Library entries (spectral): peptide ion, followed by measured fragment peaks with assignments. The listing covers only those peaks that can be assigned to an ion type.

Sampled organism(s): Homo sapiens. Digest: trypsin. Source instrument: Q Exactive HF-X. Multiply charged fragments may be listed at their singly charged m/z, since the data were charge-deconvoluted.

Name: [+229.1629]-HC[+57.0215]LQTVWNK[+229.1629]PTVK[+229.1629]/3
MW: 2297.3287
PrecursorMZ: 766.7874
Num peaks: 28
101.071 3 immonium Q
110.072 21 immonium H
159.092 3 immonium W
230.171 100 tag ion
339.235 5 a1
367.230 10 b1
376.277 23 y1
475.345 4 y2
499.267 3 a2
527.262 7 b2
576.394 2 y3
640.346 5 b3
673.447 27 y4
768.404 4 b4
851.442 7 b5-H2O
869.454 6 b5
950.511 3 b6-H2O
968.522 7 b6
1030.707 7 y5
1144.751 8 y6
1268.644 4 b8
1330.829 11 y7
1530.948 5 y9
1597.911 7 a9
1625.904 8 b9
1659.005 3 y10
1923.072 2 b12
1932.120 5 y12
Estimated confidence: fairly confident, 90%

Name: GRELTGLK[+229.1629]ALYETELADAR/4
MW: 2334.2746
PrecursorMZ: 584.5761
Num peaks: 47
102.055 12 immonium E
136.076 46 immonium Y
157.134 3 int. AL-CO
158.093 9 y1-NH3
175.119 17 y1
185.129 3 int. AL
197.104 4 b2-NH3
203.103 6 int. ET-CO
213.088 5 int. ET-H2O
214.130 3 b2
229.130 7 y2-NH3
230.171 31 tag ion
231.098 7 int. ET
246.157 89 y2
265.119 5 int. YE-CO
293.114 6 int. YE
300.156 3 int. LAD
326.147 6 b3-NH3
343.176 5 b3
344.158 3 y3-NH3
361.184 12 y3
429.303 3 int. K[+229.1629]A
432.221 21 y4
528.372 5 int. GLK[+229.1629]
545.306 30 y5
557.306 4 b5
614.328 9 b6
656.339 4 y6-H2O
674.349 12 y6
699.417 7 a7
727.411 3 b7
775.397 14 y7
886.429 4 y8-H2O
904.441 5 y8
1056.676 16 a8
1066.659 4 b8-H2O
1067.503 5 y9
1084.671 86 b8
1127.713 38 a9
1155.708 100 b9
1240.798 39 a10
1268.792 60 b10
1403.862 15 a11
1431.857 19 b11
1532.905 10 a12
1560.899 18 b12
1661.947 5 b13
Estimated confidence: confident, 99%

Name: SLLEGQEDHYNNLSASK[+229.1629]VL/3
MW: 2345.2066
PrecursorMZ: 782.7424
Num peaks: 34
101.071 3 immonium Q
102.055 3 immonium E
110.072 18 immonium H
136.076 10 immonium Y
159.077 2 int. SA
173.129 100 a2
186.088 5 int. GQ
201.124 61 b2
215.140 11 int. LE-CO
225.099 2 int. DH-CO
230.171 59 tag ion
243.135 14 int. LE
253.094 6 int. DH
273.135 3 int. HY-CO
296.198 3 b3-H2O
301.131 5 int. HY
314.208 11 b3
382.137 4 int. EDH
445.299 6 int. SK[+229.1629]
516.336 6 int. ASK[+229.1629]
544.367 3 int. SK[+229.1629]V
588.431 9 y3
603.368 12 int. SASK[+229.1629]
615.405 3 int. ASK[+229.1629]V
675.463 21 y4
746.500 19 y5
815.522 3 y6-H2O
833.532 37 y6
946.616 5 y7
1060.660 4 y8
1157.678 2 y9-NH3
1174.704 7 y9
1337.767 5 y10
1400.610 3 b12
Estimated confidence: confident, 99%